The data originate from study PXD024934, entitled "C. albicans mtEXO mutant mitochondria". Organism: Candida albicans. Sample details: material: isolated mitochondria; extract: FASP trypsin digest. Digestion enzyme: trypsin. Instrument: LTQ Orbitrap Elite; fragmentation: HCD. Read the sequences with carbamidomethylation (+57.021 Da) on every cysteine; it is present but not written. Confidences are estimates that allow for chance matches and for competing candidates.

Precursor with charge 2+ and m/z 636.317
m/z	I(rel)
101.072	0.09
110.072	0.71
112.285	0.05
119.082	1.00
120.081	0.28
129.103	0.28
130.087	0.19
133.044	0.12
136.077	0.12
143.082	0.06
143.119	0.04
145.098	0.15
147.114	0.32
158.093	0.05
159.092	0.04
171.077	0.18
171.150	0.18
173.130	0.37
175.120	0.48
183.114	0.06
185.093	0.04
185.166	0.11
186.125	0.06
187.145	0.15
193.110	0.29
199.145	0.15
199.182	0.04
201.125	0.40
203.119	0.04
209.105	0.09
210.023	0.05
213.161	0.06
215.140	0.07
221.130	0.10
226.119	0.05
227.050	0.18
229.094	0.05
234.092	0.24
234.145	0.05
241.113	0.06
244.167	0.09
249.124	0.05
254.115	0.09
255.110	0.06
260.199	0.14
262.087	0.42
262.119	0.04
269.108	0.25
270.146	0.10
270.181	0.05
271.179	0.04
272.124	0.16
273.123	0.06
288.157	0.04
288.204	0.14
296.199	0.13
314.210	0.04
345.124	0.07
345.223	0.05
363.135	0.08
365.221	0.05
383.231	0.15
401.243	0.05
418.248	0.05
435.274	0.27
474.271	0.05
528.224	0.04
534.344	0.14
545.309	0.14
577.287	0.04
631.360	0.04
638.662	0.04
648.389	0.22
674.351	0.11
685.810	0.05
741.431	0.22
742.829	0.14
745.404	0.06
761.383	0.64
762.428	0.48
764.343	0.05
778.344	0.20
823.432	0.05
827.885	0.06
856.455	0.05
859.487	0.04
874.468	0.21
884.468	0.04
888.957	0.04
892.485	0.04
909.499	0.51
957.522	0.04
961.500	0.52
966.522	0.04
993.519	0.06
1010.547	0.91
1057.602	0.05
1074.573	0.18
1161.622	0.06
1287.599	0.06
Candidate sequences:
1. TCTFNNVFLR (0.99)
Theoretical neutral mass: 1270.6128 Da
Matched intensity: 31%
Bonds covered: 8 of 9
Residues the ladder does not order: T1-C2
Marked peaks: y1 = 175.120; y2 = 288.204; y3 = 435.274; y4 = 534.344; y5 = 648.389; y6 = 762.428; y7 = 909.499; y8 = 1010.547; b2 = 262.087; b3 = 363.135; y1-NH3 = 158.093; y2-NH3 = 271.179; y3-NH3 = 418.248; y5-NH3 = 631.360; y6-NH3 = 745.404; y8-NH3 = 993.519; b3-H2O = 345.124; a2 = 234.092; int NVFL = 474.271; immonium F = 120.081; immonium C(cam) = 133.044